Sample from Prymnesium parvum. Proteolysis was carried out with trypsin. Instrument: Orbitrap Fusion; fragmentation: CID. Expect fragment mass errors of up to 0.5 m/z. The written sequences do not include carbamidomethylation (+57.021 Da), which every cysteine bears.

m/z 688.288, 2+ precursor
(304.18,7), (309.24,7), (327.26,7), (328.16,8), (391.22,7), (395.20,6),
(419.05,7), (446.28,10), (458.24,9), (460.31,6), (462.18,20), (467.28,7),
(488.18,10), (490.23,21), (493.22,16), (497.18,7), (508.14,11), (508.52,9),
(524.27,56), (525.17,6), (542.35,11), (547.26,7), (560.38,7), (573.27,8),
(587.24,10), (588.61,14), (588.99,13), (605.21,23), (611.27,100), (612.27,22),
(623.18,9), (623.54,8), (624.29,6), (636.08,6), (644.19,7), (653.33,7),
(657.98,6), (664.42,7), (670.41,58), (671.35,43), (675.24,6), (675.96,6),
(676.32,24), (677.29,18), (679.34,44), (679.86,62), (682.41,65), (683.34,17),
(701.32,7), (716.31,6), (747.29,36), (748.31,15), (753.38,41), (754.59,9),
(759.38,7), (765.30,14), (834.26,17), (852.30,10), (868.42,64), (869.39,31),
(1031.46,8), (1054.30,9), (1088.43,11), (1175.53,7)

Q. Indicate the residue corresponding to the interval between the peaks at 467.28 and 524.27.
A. The separation is 56.99, consistent with glycine (G) at residue mass 57.02.

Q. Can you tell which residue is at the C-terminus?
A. R (arginine).

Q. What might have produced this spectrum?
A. EASGYDAASGYER (prob. 99%)

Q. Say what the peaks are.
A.
304.18  y2
467.28  y3
524.27  y4
611.27  y5
682.41  y6
753.38  y7
868.42  y8
1031.46  y9
1088.43  y10
1175.53  y11
588.61  y11++
508.14  b5
623.18  b6
765.30  b8
852.30  b9
664.42  y6-H2O
327.26  b4-H2O
328.16  b4-NH3
490.23  b5-H2O
605.21  b6-H2O
676.32  b7-H2O
747.29  b8-H2O
834.26  b9-H2O
679.34  precursor-H2O++
525.17  y4 iso1
612.27  y5 iso1
683.34  y6 iso1
748.31  b8-H2O iso1
869.39  y8 iso1

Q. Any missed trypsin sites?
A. No, none.